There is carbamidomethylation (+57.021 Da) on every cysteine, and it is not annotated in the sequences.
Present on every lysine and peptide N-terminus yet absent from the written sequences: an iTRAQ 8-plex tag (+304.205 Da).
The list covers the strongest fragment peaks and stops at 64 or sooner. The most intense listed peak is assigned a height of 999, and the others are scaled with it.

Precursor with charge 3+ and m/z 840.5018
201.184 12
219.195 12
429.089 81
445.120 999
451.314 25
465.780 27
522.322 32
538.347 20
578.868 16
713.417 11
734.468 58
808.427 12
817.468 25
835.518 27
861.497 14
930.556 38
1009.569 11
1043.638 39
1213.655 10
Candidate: DLNGILLLDTALQTPVSK (90%)
Mods: only the fixed ones | Precursor mass error: +0.2 ppm | Explained intensity: 16% | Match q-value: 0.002 | From protein: Dual E2 ubiquitin-conjugating enzyme/E3 ubiquitin-protein ligase BIRC6 (Birc6, A0A0G2JZ53) | Observed mass: 2518.484 Da | Order not fixed by the main ion series: D1-I5, L8-Q13, P15-V16
Annotation: y4 734.468, b7 1043.638, b6 930.556, y5 835.518, y1 451.314, b5 817.468, y2 538.347

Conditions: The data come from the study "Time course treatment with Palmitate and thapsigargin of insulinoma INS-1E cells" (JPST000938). The biological material was derived from Rattus rattus. Sample details: material: INS-1E insulinoma cells; strain: INS-1E. The digestion used trypsin. The peptide ions were fragmented by HCD; the mass spectrometer was LTQ Orbitrap Velos.